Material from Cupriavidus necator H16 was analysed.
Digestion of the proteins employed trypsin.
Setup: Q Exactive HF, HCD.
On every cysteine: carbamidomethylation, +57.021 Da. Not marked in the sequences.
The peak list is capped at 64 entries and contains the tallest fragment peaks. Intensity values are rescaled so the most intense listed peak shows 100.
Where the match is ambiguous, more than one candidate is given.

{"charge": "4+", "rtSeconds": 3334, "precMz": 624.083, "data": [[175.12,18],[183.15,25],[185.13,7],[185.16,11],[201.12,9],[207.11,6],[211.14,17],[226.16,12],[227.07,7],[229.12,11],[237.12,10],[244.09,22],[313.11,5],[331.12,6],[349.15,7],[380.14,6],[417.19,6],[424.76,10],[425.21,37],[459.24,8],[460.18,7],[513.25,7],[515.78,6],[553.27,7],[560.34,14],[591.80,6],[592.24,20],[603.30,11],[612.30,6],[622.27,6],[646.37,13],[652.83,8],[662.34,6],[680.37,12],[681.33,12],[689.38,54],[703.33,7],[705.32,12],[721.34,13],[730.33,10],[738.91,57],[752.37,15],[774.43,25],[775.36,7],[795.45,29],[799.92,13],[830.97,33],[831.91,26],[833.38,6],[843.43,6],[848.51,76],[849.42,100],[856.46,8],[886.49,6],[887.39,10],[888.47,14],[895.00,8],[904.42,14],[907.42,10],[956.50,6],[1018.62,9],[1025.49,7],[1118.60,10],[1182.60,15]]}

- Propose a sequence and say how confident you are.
  DQSFNLQALVEETGLPKPTLHR
Confidence: 0.99

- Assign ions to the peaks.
  175.12 (y_1), 183.15 (internal LP-CO), 185.13 (internal AL), 201.12 (internal VE-CO), 211.14 (internal LP), 226.16 (internal PK), 227.07 (b_2-NH3), 229.12 (internal VE), 244.09 (b_2), 313.11 (b_3-H2O), 331.12 (b_3), 349.15 (internal SFN), 424.76 (y_7^2), 460.18 (b_4-H2O), 560.34 (y_10^2), 592.24 (b_5), 680.37 (y_12-H2O^2), 689.38 (y_12^2), 705.32 (b_6), 738.91 (y_13^2), 795.45 (y_14^2), 830.97 (y_15^2), 833.38 (b_7), 848.51 (y_7), 886.49 (y_16-NH3^2), 887.39 (b_8-NH3), 895.00 (y_16^2), 904.42 (b_8), 1018.62 (y_9)

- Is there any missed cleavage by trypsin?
  No missed cleavages.

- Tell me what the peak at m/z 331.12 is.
  It is b_3 at m/z 331.12: the first 3 residues (DQS), charge 1+.